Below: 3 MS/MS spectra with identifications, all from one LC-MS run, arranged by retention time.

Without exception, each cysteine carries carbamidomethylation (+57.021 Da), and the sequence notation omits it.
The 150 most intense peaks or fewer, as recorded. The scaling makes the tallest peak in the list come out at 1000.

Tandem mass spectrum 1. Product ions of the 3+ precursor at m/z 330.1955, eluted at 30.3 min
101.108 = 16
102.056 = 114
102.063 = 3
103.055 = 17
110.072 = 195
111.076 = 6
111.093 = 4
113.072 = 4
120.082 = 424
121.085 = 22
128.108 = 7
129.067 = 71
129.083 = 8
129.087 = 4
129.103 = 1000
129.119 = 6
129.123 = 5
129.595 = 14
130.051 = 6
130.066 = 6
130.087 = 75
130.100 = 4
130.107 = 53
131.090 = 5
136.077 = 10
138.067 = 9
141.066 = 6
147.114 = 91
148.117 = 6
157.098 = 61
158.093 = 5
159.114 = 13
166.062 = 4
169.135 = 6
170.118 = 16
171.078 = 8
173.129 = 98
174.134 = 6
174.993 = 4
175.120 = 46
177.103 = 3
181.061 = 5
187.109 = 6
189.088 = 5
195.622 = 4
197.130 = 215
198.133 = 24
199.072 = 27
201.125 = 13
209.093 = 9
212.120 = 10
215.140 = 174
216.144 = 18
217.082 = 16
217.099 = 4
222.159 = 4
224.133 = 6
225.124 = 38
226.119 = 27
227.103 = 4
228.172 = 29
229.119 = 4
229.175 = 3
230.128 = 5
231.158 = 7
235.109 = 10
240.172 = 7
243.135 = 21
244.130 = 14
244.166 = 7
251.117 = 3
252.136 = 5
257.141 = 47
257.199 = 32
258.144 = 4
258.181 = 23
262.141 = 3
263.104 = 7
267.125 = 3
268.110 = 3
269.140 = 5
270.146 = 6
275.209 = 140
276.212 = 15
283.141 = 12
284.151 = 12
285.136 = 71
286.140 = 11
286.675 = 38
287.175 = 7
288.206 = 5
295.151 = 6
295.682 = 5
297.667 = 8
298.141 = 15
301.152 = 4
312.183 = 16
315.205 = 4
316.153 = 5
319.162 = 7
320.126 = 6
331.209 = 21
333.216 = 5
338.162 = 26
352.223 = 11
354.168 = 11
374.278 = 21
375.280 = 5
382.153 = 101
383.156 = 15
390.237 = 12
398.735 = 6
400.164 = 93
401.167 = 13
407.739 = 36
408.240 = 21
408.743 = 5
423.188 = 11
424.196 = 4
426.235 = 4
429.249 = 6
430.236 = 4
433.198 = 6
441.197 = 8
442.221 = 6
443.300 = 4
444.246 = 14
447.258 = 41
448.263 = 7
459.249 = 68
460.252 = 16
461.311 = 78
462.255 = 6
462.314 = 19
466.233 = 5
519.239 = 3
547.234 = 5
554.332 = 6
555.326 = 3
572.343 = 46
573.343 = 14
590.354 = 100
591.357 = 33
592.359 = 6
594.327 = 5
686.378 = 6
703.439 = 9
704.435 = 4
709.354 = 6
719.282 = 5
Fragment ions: y1 = 147.11; y2 = 275.21; y3 = 374.28; y4 = 461.31; y4 2+ = 231.16; y5 = 590.35; y5 2+ = 295.68; y6 = 703.44; y6 2+ = 352.22; b2 = 157.10; y1-NH3 = 130.09; y2-H2O = 257.20; y2-NH3 = 258.18; y2-NH3 2+ = 129.60; y4-H2O = 443.30; y5-H2O = 572.34; y5-H2O 2+ = 286.68; y7-H2O 2+ = 407.74; a2 = 129.10; internal SV-CO = 159.11; internal SV = 187.11; internal ES-CO = 189.09; internal ES-H2O = 199.07; internal VE-CO = 201.13; internal EI-CO = 215.14; internal ES = 217.08; internal EI-H2O = 225.12; internal VK = 228.17; internal VE = 229.12; internal EI = 243.14; internal ESV-H2O = 298.14; internal SVK = 315.21; internal ESV = 316.15; internal ESVK = 444.25; K immonium = 101.11; E immonium = 102.06; y1-NH3 isotope = 131.09; y1 isotope = 148.12; internal EI-CO isotope = 216.14; internal VK isotope = 229.18; y2 isotope = 276.21; y5-H2O 2+ isotope = 287.18; y3 isotope = 375.28; y7-H2O 2+ isotope = 408.24; y7-H2O 2+ 2nd isotope = 408.74; y4 isotope = 462.31; y5-H2O isotope = 573.34; y5 isotope = 591.36; y5 2nd isotope = 592.36; y6 isotope = 704.44
Top hit: GVEIESVKK (confident)
Backbone bonds with an ion: 7 of 8; Protein match: MICOS complex subunit MIC60 (MIC60, Q5A044); Residues: 186-194; Stretches of unproven order: G1-V2

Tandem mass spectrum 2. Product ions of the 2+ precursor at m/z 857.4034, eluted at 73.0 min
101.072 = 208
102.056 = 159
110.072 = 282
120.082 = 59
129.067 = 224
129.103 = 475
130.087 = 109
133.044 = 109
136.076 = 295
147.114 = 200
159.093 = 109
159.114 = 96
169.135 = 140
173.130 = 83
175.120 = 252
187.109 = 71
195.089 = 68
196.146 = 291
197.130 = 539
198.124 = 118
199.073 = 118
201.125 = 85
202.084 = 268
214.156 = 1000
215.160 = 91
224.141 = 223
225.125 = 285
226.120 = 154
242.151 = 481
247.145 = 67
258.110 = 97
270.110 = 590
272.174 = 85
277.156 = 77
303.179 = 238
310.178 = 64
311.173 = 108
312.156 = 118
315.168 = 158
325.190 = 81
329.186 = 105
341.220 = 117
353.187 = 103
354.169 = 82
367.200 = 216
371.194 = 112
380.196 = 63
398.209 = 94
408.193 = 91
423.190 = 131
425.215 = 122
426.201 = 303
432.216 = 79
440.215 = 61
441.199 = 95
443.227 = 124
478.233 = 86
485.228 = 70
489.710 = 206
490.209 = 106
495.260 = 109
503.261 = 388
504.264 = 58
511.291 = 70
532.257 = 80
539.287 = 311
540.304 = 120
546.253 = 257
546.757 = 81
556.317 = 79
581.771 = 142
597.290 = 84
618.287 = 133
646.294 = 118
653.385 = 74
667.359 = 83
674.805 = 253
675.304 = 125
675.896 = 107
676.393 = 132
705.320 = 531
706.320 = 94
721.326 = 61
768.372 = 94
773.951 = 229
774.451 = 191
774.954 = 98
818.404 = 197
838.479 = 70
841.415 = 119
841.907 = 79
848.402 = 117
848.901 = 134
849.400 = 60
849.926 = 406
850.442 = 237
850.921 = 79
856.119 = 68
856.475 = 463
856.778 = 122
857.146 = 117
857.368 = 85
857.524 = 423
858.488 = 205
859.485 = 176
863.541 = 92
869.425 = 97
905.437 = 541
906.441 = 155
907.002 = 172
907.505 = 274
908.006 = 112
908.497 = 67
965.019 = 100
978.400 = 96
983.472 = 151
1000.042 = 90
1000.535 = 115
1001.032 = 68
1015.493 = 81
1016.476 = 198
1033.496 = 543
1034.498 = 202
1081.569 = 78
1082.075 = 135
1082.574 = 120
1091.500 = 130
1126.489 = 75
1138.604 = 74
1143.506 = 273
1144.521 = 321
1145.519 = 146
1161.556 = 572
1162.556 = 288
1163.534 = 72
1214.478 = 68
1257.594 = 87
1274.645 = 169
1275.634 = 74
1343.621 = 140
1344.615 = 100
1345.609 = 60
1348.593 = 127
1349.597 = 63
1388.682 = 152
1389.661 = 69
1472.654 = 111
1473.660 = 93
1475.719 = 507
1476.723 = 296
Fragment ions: y1 = 147.11; y2 = 310.18; y3 = 367.20; y4 = 495.26; y6 = 768.37; y7 = 869.43; y8 = 983.47; y9 = 1143.51; y11 = 1343.62; y12 = 1472.65; b2 = 242.15; b3 = 371.19; y1-H2O = 129.10; y1-NH3 = 130.09; y4-NH3 = 478.23; b2-H2O = 224.14; b2-NH3 = 225.13; b3-H2O = 353.19; b3-NH3 = 354.17; b4-H2O = 440.22; b4-NH3 = 441.20; a1 = 101.07; a2 = 214.16; precursor-H2O 2+ = 848.40; precursor-NH3 2+ = 848.90; E immonium = 102.06; C(cam) immonium = 133.04; Y immonium = 136.08; a2 isotope = 215.16; precursor-NH3 2+ isotope = 849.40; y11 isotope = 1344.62; y11 2nd isotope = 1345.61; y12 isotope = 1473.66
Top hit: QLESLCNTCLQGYK (confident)
Backbone bonds with an ion: 10 of 13; Protein match: Protein phosphatase regulator (CAALFM_CR02390WA, A0A1D8PS72); Residues: 159-172; Stretches of unproven order: Q1-L2, S4-L5, C9-L10

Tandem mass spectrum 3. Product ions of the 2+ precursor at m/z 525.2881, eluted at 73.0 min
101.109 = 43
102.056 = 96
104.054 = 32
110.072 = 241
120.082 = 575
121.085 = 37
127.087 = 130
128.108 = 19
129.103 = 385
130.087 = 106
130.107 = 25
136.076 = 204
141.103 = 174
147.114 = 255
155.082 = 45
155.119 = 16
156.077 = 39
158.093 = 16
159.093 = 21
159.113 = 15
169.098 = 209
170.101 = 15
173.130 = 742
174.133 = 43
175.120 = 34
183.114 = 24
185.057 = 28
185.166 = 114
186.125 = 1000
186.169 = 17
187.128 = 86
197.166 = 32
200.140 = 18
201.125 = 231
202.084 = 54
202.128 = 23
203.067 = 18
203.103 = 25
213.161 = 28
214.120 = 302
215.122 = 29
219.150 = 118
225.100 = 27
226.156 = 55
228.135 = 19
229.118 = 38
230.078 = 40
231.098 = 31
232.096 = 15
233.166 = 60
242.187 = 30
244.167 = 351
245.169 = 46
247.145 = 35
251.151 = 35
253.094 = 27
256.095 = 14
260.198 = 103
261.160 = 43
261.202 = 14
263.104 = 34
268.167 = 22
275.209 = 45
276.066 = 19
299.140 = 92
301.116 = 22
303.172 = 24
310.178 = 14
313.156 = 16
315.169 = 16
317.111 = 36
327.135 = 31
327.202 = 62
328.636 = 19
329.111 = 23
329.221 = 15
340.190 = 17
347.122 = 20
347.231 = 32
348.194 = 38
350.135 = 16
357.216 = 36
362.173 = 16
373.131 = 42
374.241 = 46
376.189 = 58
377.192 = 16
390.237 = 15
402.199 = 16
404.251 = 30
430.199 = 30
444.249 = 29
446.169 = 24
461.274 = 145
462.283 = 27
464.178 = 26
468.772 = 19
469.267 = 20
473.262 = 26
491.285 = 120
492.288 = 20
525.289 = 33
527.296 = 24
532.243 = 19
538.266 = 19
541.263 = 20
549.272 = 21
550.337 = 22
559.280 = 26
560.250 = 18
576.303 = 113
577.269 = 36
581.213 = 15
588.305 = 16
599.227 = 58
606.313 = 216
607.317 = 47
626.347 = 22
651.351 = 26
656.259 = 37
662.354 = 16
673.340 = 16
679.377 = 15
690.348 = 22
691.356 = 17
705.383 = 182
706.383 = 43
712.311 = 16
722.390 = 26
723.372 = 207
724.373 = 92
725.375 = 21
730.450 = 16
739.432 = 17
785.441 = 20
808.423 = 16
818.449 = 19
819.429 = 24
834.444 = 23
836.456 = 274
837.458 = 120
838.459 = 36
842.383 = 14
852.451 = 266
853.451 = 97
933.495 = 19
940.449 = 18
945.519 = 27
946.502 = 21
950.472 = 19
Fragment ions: y1 = 147.11; y2 = 260.20; y3 = 374.24; y4 = 461.27; y5 = 576.30; y6 = 723.37; y7 = 836.46; b2 = 214.12; b3 = 327.20; y1-H2O = 129.10; y1-NH3 = 130.09; y2-H2O = 242.19; y3-NH3 = 357.22; y4-NH3 = 444.25; y5-NH3 = 559.28; y7-H2O = 818.45; y7-NH3 = 819.43; b3-NH3 = 310.18; a2 = 186.13; precursor 2+ = 525.29; internal SNL = 315.17; internal DSN = 317.11; internal FDS = 350.14; internal LFD = 376.19; internal DSNL = 430.20; internal FDSN = 464.18; K immonium = 101.11; F immonium = 120.08; F immonium isotope = 121.09; y1-H2O isotope = 130.11; a2 isotope = 187.13; b2 isotope = 215.12; y2 isotope = 261.20; internal LFD isotope = 377.19; y6 isotope = 724.37; y6 2nd isotope = 725.38; y7 isotope = 837.46; y7 2nd isotope = 838.46
Top hit: NVLFDSNLK (confident)
Backbone bonds with an ion: 7 of 8; Protein match: Small ribosomal subunit protein uS4m (CAALFM_CR04140WA, Q5A6Q6); Residues: 67-75; Stretches of unproven order: N1-V2

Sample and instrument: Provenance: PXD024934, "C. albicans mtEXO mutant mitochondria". The sample was sourced from Candida albicans. The sample: material: isolated mitochondria; extract: FASP trypsin digest. The proteins underwent trypsin digestion. The fragmentation method was HCD, and the measurements were made on LTQ Orbitrap Elite.